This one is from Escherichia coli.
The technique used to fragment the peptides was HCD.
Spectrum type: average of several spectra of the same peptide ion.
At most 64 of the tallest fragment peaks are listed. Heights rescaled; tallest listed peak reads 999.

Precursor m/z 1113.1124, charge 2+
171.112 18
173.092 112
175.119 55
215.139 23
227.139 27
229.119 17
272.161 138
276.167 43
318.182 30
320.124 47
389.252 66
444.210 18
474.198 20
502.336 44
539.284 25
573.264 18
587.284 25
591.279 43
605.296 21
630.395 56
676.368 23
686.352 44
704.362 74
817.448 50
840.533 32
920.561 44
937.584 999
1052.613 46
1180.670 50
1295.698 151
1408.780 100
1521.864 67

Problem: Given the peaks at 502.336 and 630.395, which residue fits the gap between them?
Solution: The residue mass of glutamine (Q) is 128.059, which matches the gap of 128.059.

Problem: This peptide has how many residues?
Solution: Its length is 20 residues.

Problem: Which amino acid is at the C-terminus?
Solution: R, arginine.

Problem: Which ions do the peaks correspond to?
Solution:
ion	m/z
y1	175.119
y2	276.167
y3	389.252
y4	502.336
y5	630.395
y7	840.533
y8	937.584
y9	1052.613
y10	1180.670
y11	1295.698
y12	1408.780
y13	1521.864
b2	173.092
b3	272.161
b7	704.362
b8	817.448
y8-NH3	920.561
b6-H2O	539.284
b7-H2O	686.352
a7	676.368
AV internal	171.112
IT internal	215.139
ID internal	229.119
GFL internal	318.182
DGF internal	320.124

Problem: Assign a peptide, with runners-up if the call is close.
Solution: TAVIDGFLIDQDPPIQIITR
Certainty: secure, 99%
Next best: -

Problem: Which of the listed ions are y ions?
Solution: y1, y2, y3, y4, y5, y7, y8, y9, y10, y11, y12 and y13.

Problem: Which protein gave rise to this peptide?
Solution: Type I restriction enzyme EcoKI endonuclease subunit (hsdR, P08956), residues 640 to 659.